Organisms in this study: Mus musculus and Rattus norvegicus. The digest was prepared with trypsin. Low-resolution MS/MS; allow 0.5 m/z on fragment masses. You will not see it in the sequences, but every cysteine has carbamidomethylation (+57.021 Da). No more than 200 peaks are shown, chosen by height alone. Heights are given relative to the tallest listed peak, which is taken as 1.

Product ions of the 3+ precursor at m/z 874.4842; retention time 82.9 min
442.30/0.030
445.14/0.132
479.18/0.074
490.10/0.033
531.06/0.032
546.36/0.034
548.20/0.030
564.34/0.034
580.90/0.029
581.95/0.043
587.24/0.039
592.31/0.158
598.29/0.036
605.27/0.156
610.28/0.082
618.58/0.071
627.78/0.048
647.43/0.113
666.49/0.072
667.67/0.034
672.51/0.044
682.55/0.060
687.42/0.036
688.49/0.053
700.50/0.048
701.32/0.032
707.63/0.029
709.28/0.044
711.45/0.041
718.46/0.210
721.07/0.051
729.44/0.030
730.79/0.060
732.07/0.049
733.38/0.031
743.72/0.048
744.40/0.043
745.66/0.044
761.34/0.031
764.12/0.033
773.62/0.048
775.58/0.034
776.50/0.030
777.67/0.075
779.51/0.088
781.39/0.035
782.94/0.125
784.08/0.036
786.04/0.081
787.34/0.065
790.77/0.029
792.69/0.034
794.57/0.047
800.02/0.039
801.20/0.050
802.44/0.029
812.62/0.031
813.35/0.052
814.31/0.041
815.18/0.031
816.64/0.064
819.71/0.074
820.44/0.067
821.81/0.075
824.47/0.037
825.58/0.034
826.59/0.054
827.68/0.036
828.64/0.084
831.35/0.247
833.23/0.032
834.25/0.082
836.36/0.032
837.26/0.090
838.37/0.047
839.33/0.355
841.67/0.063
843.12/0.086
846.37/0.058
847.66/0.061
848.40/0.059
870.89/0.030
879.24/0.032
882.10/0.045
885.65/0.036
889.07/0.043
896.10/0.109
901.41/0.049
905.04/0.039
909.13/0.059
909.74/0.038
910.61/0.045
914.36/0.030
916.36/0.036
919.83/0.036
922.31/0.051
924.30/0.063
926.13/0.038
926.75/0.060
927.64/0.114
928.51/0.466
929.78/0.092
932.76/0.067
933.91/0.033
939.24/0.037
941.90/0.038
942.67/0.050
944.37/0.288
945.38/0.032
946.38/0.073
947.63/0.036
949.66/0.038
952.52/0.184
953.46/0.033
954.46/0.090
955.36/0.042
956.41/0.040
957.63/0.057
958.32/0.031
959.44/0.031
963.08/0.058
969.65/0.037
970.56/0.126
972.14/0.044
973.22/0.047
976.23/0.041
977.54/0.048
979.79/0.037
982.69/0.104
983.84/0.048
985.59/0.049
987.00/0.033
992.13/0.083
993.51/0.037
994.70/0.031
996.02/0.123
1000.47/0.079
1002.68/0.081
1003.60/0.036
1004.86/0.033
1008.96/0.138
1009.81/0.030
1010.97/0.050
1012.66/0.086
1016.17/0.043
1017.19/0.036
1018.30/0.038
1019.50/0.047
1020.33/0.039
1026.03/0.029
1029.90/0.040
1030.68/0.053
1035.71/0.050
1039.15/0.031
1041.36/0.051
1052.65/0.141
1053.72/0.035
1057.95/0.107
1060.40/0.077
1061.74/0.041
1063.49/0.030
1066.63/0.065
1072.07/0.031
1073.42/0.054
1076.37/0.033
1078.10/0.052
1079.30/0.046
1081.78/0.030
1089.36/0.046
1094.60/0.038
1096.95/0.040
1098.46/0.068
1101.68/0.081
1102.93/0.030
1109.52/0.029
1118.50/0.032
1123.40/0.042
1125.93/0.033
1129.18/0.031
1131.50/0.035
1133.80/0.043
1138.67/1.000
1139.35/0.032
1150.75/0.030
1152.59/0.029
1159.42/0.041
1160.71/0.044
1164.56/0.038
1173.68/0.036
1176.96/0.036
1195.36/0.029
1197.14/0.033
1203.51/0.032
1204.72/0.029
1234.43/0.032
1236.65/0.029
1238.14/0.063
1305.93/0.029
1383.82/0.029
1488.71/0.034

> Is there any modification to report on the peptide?
No, none to report.

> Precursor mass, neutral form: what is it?
Neutral mass: 2620.431 Da; formula: (m/z − 1.00728) × 3.

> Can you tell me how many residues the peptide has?
The peptide is 23 residues long.

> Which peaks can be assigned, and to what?
605.27 is y5; 1052.65 is y18^2+; 1236.65 is b11; 782.94 is b14^2+; 839.33 is b15^2+; 896.10 is b16^2+; 927.64 is y8-NH3; 610.28 is b11-NH3^2+ or b11-H2O^2+; 718.46 is y6 or b7; 831.35 is y7 or y14^2+; 952.52 is y16^2+ or b17^2+

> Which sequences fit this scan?
IFGEAAEKNLYLSQLIILDTLEK
Match probability: 99%
Lower-ranked matches: n/a